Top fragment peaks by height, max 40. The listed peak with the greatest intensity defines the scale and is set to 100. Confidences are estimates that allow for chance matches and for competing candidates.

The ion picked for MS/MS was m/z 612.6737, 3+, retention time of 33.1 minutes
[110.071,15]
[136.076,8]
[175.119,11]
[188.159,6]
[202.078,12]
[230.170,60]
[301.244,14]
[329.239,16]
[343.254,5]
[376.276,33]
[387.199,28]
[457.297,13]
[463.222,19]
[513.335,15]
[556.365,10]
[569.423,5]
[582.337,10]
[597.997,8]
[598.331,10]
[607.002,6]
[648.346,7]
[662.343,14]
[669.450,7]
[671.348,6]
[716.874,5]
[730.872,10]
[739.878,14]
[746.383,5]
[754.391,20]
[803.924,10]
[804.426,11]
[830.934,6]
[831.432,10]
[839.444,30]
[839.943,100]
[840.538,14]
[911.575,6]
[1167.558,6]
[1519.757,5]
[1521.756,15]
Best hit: unidentified

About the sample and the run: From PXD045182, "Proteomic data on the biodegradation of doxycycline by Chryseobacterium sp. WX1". Sample organism: Chryseobacterium sp. P567. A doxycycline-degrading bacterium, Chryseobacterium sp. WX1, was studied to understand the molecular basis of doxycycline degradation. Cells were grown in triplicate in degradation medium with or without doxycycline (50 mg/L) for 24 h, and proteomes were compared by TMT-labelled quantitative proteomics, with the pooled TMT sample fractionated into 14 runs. The sample: strain: WX1; material: cells; time: 24 h; medium: doxycycline degradation medium. Protein digestion was performed with trypsin. Peptides were fragmented with HCD and the spectra were recorded on Orbitrap Exploris 480.